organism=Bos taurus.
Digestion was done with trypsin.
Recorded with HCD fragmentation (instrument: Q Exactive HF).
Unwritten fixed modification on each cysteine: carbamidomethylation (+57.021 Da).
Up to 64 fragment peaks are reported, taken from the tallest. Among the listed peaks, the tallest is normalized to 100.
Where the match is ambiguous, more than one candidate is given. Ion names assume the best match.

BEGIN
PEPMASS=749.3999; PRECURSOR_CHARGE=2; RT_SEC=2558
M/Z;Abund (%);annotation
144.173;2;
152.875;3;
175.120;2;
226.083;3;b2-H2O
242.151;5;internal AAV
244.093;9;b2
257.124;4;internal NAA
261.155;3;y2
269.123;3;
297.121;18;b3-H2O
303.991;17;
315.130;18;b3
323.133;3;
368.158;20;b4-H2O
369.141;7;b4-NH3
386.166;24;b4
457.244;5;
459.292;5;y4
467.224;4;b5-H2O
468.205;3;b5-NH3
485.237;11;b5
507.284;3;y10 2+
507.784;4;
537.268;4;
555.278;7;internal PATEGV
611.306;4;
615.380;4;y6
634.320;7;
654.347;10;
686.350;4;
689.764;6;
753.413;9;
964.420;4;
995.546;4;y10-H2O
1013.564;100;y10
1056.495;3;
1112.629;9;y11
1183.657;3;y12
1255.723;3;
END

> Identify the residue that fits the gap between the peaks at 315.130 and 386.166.
Difference 71.036, in line with alanine (A) (residue mass 71.037).

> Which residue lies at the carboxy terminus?
Lysine (K).

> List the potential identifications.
{"ENAAVPATEGVVVNK": "99%"}

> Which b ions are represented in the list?
b2, b3, b4 and b5.

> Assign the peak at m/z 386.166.
m/z 386.166 represents b4, namely the first 4 residues (ENAA), charge 1+.